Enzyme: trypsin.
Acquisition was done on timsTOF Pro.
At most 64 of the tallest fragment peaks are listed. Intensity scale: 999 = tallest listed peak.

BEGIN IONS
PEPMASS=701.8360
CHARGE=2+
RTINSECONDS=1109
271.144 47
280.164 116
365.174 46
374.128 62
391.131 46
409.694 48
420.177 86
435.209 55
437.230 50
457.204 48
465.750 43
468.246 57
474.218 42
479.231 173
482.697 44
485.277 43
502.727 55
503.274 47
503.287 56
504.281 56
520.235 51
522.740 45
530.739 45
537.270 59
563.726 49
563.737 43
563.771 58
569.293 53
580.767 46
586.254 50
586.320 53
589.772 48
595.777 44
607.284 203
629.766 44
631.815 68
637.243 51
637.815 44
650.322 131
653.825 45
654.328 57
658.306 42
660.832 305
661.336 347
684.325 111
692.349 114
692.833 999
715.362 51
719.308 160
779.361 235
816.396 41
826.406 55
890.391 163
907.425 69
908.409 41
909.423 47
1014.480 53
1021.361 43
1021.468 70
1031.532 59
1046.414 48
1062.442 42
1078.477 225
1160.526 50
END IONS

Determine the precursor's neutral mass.
1401.657 Da; that is (m/z − 1.00728) times 2.

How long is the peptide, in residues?
A total of 12 residues.

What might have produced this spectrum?
QPVGNQEM[Oxidation]ENLK - high, 99%

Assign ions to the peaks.
y4 at 503.287 | y5 at 650.322 | y6 at 779.361 | y7 at 907.425 | y8 at 1021.468 | y9 at 1078.477 | y11^2 at 637.815 | y4-H2O at 485.277 | y5-CH4SO at 586.320 | y6-CH4SO at 715.362 | y7-NH3 at 890.391 | y8-NH3^2 at 502.727 | y9-H2O^2 at 530.739 | y10-NH3 at 1160.526 | y10-NH3^2 at 580.767 | b5-NH3 at 479.231 | b6-NH3 at 607.284 | prec-H2O^2 at 692.833 | internal-VGN at 271.144 | internal-M[Oxidation]EN at 391.131

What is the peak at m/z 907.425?
m/z 907.425 represents y7, namely the last 7 residues (QEMENLK), charge 1+.

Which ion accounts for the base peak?
Ion prec-H2O^2 is the peak at m/z 692.833: the whole peptide after loss of water.

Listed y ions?
y4, y5, y6, y7, y8, y9 and y11.